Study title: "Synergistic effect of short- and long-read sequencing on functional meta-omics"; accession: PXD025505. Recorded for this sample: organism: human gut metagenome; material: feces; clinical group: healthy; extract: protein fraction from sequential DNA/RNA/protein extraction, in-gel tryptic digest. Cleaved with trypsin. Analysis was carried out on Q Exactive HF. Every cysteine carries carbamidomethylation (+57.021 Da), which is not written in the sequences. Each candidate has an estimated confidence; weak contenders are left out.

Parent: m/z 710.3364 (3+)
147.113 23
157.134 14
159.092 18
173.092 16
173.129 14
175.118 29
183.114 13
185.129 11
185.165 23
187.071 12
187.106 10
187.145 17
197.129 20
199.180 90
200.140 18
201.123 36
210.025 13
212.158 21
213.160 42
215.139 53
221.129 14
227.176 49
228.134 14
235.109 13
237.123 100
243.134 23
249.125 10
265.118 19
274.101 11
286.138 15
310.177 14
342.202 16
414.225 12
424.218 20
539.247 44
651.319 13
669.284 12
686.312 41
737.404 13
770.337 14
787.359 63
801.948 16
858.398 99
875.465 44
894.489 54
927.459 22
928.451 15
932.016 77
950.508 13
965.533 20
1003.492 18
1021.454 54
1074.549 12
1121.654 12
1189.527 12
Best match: LLMNSDAVTYYATFDNYK
Match probability: 0.99
Next best: none found
Elemental formula: C97H141N21O31S | Theoretical neutral mass: 2127.9823 Da | Share of listed intensity explained: 39% | Bond coverage: 9 of 17 | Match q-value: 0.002 | Neutral mass: 2127.987 Da | Order not fixed by the main ion series: M3-Y10
Annotated peaks:
ion	m/z
y1	147.11
a2	199.18
b2	227.18
int SDA	274.10
int DAV	286.14
y2	310.18
y3	424.22
y4	539.25
y5-NH3	669.28
y5	686.31
y6-NH3	770.34
y6	787.36
y7	858.40
b9-H2O	927.46
b9-NH3	928.45
y8	1021.45